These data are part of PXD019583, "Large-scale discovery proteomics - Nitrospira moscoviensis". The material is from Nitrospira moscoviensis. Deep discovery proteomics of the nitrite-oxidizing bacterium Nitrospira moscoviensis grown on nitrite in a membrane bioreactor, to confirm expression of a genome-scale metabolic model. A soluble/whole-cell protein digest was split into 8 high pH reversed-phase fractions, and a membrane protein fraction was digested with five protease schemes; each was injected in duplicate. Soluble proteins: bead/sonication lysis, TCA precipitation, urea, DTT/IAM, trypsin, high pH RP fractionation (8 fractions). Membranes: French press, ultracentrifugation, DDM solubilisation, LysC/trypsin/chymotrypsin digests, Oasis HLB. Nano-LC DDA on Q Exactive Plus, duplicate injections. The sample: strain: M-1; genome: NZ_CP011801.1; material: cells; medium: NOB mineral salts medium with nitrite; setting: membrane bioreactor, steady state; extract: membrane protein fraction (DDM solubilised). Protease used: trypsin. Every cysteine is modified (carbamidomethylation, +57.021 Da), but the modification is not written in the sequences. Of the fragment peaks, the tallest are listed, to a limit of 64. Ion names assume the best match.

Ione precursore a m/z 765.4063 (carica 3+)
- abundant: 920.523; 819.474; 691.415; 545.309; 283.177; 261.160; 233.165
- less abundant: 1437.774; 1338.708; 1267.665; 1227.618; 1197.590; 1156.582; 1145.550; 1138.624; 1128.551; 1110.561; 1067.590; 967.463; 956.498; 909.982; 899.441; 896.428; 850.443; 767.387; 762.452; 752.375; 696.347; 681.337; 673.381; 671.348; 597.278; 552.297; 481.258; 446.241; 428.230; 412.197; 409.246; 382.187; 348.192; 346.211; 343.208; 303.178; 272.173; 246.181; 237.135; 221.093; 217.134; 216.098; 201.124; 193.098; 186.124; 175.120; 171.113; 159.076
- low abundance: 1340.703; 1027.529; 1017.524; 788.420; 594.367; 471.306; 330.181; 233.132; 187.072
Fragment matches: 246.18 -> y2+, 409.25 -> y3+, 594.37 -> y5+, 691.42 -> y6+, 346.21 -> y6++, 762.45 -> y7+, 819.47 -> y8+, 920.52 -> y9+, 1067.59 -> y10+, 1138.62 -> y11+, 1267.67 -> y12+, 1338.71 -> y13+, 1437.77 -> y14+, 909.98 -> y17++, 1017.52 -> y19++, 261.16 -> b2+, 348.19 -> b3+, 956.50 -> b8+, 1027.53 -> b9+, 1156.58 -> b10+, 1227.62 -> b11+, 330.18 -> b3-H2O+, 233.17 -> a2+, 159.08 -> internal TG, 171.11 -> internal VA, 186.12 -> internal GK, 201.12 -> internal LS, 216.10 -> internal SQ, 237.14 -> internal HV, 283.18 -> internal PGK, 382.19 -> internal PFH, 446.24 -> internal PGKY, 481.26 -> internal PFHV, 545.31 -> internal PGKYV, 552.30 -> internal PFHVA, 681.34 -> internal PFHVAE
Call: FLSQPFHVAEAFTGAPGKYVK, 99%
PTMs: none
Elemental formula: C110H160N26O28
Monoisotopic mass: 2293.1895 Da
Mass error: +3.3 ppm
Matched intensity: 75%
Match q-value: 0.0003